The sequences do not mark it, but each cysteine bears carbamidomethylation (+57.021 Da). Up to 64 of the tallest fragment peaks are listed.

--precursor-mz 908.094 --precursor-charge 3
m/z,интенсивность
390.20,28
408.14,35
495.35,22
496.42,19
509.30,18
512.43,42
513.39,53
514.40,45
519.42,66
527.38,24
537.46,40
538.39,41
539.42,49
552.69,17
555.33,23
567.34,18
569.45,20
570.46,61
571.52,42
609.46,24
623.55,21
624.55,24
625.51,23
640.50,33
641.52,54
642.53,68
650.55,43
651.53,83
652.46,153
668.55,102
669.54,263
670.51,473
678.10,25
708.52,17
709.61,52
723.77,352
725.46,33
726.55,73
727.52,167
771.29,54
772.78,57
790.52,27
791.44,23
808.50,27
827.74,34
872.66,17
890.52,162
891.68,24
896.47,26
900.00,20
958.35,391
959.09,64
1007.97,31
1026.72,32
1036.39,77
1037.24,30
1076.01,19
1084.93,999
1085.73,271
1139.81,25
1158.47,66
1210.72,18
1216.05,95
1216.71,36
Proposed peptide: EYDFPGVTCISVNDEVAHGIPSTSK (90%)
Modified residues: only the fixed ones; Formula: C118H180N30O42S; Share of listed intensity explained: 47%; Protein match: Methionine aminopeptidase 2 (mapB, O34484); Stretches of unproven order: E1-Y2, T8-C9, I10-S11, N13-I20, P21-K25
Fragment assignments: 1084.93 -> y21^2, 958.35 -> y18^2, 723.77 -> y21^3, 727.52 -> y14^2, 652.46 -> b5, 1216.05 -> y23^2, 1036.39 -> y20^2, 519.42 -> y5, 1158.47 -> y22^2, 709.61 -> b6, 827.74 -> y16^2, 678.10 -> y13^2, 555.33 -> b4

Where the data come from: Sample species: Bacillus subtilis subsp. subtilis str. 168. Sample details: strain: 168 trp+; material: cells; extract: trypsin digest; method: LTQ Orbitrap Elite, CID. Digestion protease: trypsin. The technique used to fragment the peptides was CID. MS2 resolution: low (0.5 m/z tolerance).